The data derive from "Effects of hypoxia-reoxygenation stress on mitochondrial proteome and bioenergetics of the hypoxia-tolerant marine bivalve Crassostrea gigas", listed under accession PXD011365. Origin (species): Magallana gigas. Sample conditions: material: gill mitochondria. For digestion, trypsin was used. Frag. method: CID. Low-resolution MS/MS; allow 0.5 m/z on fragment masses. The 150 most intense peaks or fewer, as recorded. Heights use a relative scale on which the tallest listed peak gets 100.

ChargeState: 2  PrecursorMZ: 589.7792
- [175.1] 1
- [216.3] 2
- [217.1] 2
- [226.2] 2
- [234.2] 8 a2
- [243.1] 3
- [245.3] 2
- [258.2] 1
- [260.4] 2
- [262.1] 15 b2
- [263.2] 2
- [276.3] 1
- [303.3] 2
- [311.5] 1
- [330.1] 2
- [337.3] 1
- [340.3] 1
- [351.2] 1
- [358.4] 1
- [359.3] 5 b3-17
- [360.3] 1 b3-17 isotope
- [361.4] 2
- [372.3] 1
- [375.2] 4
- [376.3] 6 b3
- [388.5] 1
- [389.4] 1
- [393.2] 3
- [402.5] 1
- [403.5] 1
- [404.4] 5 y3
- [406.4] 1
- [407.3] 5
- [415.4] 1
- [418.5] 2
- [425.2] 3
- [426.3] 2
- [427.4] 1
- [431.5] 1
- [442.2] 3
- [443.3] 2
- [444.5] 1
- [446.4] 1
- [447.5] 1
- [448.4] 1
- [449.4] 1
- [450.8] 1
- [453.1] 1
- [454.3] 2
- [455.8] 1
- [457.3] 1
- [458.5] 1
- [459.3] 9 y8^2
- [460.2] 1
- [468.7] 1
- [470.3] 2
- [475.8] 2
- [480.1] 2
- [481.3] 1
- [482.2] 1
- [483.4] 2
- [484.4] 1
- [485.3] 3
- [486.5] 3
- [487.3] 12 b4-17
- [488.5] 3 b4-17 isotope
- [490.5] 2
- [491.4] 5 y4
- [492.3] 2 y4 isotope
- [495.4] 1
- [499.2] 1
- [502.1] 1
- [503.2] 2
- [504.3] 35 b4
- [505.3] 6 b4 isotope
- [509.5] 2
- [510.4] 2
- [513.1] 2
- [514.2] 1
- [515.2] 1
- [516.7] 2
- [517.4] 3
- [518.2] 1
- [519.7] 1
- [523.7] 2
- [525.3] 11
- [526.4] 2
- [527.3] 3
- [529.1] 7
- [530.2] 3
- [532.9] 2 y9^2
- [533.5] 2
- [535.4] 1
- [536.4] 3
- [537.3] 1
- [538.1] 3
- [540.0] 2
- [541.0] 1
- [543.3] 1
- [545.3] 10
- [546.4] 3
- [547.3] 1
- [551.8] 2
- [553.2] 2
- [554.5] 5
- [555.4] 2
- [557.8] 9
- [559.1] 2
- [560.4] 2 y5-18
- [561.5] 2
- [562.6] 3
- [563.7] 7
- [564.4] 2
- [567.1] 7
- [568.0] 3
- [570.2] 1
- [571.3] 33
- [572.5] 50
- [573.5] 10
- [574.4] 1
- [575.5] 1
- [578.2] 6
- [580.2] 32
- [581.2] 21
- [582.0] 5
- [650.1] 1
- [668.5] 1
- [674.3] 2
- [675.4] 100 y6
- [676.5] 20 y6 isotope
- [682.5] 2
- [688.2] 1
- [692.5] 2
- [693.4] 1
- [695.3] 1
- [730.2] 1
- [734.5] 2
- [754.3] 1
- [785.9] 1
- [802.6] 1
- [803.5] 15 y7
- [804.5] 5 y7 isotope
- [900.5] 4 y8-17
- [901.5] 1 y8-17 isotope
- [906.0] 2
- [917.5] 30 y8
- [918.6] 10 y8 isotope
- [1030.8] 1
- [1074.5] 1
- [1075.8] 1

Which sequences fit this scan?
NFNQPSSTQR - very high